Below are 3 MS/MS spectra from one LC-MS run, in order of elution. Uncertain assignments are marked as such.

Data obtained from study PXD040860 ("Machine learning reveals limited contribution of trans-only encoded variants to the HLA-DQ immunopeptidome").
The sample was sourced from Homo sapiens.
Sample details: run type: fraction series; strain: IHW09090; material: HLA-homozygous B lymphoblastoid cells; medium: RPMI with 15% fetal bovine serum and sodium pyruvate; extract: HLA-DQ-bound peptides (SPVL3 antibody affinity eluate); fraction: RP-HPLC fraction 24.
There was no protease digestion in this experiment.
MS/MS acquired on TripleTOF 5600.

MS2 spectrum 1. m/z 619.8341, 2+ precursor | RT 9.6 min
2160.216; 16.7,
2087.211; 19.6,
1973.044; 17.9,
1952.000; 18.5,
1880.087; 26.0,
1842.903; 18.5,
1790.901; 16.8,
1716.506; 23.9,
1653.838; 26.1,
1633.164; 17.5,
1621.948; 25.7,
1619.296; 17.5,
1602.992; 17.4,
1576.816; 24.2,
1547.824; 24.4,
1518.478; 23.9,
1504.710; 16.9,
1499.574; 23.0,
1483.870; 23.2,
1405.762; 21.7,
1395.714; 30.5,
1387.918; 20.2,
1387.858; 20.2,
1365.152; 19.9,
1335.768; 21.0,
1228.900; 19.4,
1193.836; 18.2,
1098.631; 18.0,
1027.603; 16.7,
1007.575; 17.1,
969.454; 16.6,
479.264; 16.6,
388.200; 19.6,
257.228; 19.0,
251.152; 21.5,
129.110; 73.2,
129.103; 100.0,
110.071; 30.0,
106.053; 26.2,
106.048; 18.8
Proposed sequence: unknown

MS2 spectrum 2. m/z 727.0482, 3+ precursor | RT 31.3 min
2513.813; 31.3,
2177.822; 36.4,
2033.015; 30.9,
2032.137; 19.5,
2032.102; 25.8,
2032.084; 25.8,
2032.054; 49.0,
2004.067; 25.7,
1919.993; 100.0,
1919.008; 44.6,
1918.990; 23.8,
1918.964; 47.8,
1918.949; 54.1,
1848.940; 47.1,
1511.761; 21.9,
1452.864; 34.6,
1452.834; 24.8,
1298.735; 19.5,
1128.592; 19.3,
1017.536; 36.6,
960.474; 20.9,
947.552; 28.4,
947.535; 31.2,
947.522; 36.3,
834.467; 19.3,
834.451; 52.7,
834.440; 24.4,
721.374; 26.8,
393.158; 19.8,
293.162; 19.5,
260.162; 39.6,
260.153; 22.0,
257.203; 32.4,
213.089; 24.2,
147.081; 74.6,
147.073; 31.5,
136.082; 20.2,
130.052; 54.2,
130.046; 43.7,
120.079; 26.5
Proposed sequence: APDFSKLARAAAVSSGFDGAIQ, low, 60%
Identified fragments:
2513.813; 31.3 (unassigned),
2177.822; 36.4 (unassigned),
2033.015; 30.9 (b21),
2032.137; 19.5 (unassigned),
2032.102; 25.8 (unassigned),
2032.084; 25.8 (unassigned),
2032.054; 49.0 (unassigned),
2004.067; 25.7 (unassigned),
1919.993; 100.0 (b20),
1919.008; 44.6 (unassigned),
1918.990; 23.8 (unassigned),
1918.964; 47.8 (unassigned),
1918.949; 54.1 (unassigned),
1848.940; 47.1 (b19),
1511.761; 21.9 (unassigned),
1452.864; 34.6 (unassigned),
1452.834; 24.8 (unassigned),
1298.735; 19.5 (b13),
1128.592; 19.3 (unassigned),
1017.536; 36.6 (unassigned),
960.474; 20.9 (b20^2+),
947.552; 28.4 (unassigned),
947.535; 31.2 (unassigned),
947.522; 36.3 (unassigned),
834.467; 19.3 (unassigned),
834.451; 52.7 (unassigned),
834.440; 24.4 (unassigned),
721.374; 26.8 (precursor-NH3^3+),
393.158; 19.8 (unassigned),
293.162; 19.5 (unassigned),
260.162; 39.6 (y2),
260.153; 22.0 (unassigned),
257.203; 32.4 (unassigned),
213.089; 24.2 (unassigned),
147.081; 74.6 (unassigned),
147.073; 31.5 (unassigned),
136.082; 20.2 (unassigned),
130.052; 54.2 (y1-NH3),
130.046; 43.7 (unassigned),
120.079; 26.5 (imm(F))

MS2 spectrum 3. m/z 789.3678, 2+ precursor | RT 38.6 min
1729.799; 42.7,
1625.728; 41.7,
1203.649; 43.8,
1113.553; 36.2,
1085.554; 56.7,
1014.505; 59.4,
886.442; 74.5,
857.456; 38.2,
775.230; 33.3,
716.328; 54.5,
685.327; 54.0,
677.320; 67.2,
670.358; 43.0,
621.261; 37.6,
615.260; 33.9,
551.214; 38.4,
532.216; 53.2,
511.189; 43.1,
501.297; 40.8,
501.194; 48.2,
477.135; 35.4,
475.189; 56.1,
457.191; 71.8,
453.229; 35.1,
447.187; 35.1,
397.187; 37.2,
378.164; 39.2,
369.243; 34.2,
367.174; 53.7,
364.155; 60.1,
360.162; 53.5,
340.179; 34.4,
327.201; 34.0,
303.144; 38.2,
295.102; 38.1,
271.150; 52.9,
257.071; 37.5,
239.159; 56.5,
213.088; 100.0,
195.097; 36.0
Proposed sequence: no peptide assigned